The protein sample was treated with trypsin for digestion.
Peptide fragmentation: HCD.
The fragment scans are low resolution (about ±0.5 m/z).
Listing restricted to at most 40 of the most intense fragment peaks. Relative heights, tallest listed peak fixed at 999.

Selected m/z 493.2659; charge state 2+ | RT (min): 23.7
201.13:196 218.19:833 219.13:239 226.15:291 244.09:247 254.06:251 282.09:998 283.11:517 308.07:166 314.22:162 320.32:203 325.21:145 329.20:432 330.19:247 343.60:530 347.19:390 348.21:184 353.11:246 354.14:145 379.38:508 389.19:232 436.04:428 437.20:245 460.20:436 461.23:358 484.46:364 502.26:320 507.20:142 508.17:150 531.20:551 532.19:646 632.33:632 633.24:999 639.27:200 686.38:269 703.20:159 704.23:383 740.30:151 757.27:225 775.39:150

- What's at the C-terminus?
  Arginine (R)

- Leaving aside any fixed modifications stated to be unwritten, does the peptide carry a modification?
  No, none to report.

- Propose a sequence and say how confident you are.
  MNTHILTR
Reliability: probable, 90%

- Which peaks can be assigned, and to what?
  - a2, 218.19
- b3-H2O, 329.20
- b3, 347.19
- precursor-H2O++, 484.46
- y4, 502.26
- y3, 389.19
- y5++, 320.32
- y5, 639.27
- y6, 740.30

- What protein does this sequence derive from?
  tRNA(Met) cytidine acetate ligase (tmcAL, O34513), residues 310 to 317.